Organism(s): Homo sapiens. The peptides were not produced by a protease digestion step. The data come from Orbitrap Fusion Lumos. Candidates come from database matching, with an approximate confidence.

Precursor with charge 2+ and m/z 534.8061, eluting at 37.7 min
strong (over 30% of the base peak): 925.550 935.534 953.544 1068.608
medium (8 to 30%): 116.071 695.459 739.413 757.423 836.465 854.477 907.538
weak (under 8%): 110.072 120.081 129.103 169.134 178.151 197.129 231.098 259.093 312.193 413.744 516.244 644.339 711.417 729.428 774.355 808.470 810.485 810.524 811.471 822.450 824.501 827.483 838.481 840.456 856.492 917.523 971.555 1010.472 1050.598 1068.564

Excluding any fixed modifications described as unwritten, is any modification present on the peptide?
No, none to report.

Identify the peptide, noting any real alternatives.
1) EETRKIPVP (confidence 0.99)

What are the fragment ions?
116.071: y1, 197.129: y2-H2O, 231.098: a2, 259.093: b2, 312.193: y3, 516.244: b4, 644.339: b5, 729.428: a6, 739.413: b6-H2O, 757.423: b6, 810.524: y7, 836.465: b7-H2O, 854.477: b7, 925.550: a8, 935.534: b8-H2O, 953.544: b8, 1068.608: precursor

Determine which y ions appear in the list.
y1, y3 and y7.

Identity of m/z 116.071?
mz=116.071; ion=y1; description=the last residue (P), charge 1+

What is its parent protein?
RNA-binding protein PNO1 (PNO1, Q9NRX1), residues 73 to 81.